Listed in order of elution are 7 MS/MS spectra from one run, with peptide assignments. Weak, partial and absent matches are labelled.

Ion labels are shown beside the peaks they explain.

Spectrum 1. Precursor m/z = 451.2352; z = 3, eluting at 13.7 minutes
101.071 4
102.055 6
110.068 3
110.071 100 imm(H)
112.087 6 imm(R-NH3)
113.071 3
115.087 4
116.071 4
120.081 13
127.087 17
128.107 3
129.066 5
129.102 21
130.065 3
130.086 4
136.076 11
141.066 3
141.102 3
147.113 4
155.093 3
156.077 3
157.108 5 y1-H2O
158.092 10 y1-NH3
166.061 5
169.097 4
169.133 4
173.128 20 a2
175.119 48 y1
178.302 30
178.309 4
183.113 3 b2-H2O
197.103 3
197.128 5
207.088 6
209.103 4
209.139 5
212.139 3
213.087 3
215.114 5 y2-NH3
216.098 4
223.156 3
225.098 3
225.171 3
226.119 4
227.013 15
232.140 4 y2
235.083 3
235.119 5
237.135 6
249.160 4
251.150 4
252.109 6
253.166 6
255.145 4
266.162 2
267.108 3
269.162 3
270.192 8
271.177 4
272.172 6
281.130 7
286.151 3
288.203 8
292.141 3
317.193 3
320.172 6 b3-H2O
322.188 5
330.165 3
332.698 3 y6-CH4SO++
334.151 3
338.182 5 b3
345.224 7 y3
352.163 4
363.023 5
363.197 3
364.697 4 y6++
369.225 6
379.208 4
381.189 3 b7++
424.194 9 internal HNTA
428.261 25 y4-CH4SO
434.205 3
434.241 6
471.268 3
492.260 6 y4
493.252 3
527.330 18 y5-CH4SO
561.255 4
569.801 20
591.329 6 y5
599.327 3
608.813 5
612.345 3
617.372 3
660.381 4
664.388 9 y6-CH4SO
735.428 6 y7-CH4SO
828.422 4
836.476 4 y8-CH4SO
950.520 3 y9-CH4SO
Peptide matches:
1. SLHNTAHVM[+15.9949]LGR: firm
Theoretical neutral mass: 1350.6827 Da
Measured neutral mass: 1350.684 Da

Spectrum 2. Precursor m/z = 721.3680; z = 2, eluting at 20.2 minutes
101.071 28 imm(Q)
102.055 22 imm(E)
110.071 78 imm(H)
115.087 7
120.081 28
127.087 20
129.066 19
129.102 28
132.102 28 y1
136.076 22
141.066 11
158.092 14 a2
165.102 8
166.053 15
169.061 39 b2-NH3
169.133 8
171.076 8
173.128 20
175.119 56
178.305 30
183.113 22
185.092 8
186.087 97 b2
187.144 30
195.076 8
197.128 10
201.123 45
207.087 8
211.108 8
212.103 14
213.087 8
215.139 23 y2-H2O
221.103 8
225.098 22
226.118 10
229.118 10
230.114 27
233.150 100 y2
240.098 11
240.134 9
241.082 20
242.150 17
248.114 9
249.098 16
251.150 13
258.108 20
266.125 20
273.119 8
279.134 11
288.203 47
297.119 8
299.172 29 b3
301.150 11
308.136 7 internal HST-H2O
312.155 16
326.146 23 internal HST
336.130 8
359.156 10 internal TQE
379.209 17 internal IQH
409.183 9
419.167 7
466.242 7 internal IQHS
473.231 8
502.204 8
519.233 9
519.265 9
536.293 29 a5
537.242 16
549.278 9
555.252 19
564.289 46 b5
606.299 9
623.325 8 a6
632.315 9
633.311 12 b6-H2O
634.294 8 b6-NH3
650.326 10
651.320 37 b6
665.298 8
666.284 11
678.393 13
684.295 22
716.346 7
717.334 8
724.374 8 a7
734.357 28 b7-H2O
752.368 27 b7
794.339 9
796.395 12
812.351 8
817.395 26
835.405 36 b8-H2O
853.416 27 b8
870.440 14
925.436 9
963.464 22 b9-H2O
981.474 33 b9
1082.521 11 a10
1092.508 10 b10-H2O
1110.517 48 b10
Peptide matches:
1. GQIQHSTTQEVTL: firm
Theoretical neutral mass: 1440.7209 Da
Measured neutral mass: 1440.721 Da

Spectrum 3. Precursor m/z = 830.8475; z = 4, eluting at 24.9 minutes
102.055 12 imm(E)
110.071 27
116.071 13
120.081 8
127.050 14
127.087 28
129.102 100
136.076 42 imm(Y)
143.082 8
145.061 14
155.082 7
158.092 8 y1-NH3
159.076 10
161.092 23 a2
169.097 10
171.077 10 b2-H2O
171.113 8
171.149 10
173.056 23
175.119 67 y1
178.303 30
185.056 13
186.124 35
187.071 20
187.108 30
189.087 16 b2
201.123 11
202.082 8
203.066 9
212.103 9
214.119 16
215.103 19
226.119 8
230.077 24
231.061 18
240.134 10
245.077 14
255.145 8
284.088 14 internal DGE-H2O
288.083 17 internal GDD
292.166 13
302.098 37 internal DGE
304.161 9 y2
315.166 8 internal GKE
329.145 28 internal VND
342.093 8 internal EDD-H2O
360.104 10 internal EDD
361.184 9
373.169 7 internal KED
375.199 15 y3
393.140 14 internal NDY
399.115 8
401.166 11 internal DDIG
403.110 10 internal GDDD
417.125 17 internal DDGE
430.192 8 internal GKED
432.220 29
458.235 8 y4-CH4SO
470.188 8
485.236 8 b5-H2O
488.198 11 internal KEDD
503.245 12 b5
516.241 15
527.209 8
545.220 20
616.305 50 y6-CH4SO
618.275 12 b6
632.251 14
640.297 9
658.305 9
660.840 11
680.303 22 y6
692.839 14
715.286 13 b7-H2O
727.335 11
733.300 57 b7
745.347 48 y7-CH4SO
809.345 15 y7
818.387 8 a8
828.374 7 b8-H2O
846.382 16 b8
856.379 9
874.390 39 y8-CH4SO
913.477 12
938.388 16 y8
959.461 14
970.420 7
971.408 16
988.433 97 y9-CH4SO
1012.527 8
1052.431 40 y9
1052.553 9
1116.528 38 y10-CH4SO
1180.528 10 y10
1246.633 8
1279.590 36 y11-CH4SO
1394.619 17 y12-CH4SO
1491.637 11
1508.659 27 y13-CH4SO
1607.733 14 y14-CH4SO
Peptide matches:
1. TSGKEDDIGDDDGEDVVNDYKNEEGTM[+15.9949]AER picked at isotope +1: good
Theoretical neutral mass: 3318.3590 Da
Measured neutral mass: 3319.361 Da (M+1 peak)

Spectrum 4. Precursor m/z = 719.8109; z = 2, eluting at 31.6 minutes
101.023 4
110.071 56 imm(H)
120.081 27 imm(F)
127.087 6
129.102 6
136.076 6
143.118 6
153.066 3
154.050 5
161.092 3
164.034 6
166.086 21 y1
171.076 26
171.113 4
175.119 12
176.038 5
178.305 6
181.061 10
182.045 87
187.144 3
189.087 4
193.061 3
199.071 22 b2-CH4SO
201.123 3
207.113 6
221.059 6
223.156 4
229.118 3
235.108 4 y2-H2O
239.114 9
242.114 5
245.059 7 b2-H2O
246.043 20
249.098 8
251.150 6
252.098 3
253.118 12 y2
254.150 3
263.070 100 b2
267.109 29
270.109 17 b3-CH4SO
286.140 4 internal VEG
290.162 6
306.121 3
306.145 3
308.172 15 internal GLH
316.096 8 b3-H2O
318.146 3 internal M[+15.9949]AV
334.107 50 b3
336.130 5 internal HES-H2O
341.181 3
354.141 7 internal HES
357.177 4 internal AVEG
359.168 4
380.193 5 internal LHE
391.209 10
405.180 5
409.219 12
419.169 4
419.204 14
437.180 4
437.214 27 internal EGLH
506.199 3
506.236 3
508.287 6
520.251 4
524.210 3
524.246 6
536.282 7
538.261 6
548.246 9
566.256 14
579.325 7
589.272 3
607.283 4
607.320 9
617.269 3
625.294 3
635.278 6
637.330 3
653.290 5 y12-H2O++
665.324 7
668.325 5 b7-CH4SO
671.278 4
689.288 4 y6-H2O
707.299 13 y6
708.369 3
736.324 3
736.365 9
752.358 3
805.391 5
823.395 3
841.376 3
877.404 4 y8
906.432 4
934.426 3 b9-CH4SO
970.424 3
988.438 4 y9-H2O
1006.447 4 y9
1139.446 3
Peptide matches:
1. DM[+15.9949]AVEGLHESTSF: firm
Theoretical neutral mass: 1437.6082 Da
Measured neutral mass: 1437.607 Da

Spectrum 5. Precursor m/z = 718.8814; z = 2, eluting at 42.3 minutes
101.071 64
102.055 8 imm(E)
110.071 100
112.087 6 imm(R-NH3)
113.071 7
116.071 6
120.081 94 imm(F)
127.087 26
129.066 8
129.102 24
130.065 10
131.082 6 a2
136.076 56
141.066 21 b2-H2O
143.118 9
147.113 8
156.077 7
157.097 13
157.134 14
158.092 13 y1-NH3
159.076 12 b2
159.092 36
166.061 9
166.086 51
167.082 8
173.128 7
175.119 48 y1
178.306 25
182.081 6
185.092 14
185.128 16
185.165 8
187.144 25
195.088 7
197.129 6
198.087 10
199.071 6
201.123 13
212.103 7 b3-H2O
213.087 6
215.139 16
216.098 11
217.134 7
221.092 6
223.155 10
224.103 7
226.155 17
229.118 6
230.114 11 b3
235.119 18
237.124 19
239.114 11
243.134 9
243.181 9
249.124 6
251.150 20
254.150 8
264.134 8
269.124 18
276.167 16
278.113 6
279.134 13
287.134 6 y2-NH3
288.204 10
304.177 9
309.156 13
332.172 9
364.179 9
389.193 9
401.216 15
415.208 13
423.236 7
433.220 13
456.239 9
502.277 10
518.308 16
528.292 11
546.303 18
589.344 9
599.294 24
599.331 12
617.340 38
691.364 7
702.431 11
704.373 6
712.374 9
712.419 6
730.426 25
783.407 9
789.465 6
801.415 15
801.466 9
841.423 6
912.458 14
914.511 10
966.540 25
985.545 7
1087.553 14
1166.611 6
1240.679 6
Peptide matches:
1. TGAFIVIDAMLER picked at isotope +1: tentative
Measured neutral mass: 1435.748 Da (M+1 peak)

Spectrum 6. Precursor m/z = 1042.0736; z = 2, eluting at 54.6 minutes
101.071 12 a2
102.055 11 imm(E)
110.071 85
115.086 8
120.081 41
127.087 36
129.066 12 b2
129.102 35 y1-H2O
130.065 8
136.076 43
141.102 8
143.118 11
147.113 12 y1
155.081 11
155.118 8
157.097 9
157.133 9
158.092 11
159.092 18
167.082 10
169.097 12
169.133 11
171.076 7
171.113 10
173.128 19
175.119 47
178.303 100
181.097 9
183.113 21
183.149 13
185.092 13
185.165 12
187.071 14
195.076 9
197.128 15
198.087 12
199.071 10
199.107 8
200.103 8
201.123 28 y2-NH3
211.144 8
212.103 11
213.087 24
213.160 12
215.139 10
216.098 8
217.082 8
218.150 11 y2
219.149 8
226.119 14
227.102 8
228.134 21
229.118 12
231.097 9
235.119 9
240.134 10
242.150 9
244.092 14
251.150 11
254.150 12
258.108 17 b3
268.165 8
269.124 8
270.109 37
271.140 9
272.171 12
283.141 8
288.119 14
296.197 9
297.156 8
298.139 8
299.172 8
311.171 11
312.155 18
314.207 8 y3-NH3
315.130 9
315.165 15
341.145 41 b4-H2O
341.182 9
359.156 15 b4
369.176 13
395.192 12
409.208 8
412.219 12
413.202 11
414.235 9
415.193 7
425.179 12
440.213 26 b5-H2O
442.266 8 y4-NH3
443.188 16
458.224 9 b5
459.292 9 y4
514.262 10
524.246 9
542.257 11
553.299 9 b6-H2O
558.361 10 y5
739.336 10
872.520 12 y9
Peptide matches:
1. AGETVLVN[+0.9840]GAAGAVGSAVVQIAK: fair
Measured neutral mass: 2082.133 Da

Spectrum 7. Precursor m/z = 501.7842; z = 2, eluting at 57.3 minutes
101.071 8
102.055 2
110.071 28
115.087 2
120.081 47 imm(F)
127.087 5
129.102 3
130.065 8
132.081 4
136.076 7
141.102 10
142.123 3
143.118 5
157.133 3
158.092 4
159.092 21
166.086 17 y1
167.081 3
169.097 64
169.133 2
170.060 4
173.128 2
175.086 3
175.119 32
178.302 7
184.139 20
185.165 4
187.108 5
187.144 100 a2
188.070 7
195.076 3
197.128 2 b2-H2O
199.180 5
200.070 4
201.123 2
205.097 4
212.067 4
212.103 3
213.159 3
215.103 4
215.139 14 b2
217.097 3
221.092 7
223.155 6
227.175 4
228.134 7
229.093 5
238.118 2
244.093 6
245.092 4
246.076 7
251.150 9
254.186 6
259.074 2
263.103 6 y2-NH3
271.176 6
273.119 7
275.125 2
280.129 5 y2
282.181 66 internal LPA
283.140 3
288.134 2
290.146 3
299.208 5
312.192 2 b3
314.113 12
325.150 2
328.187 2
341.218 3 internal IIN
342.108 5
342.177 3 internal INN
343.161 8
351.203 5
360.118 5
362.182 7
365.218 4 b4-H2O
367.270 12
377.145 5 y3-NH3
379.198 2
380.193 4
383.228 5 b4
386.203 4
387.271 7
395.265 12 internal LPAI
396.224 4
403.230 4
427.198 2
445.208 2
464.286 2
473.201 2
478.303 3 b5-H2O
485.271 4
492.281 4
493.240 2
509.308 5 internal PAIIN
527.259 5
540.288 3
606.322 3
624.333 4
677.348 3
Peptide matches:
1. TLPAIINNF: fair
Measured neutral mass: 1001.554 Da

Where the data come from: Biological source: Scylla paramamosain. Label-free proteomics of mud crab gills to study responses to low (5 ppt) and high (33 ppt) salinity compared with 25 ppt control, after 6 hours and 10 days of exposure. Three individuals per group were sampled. Digestion: trypsin. Run on Orbitrap Fusion Lumos, fragmented with HCD.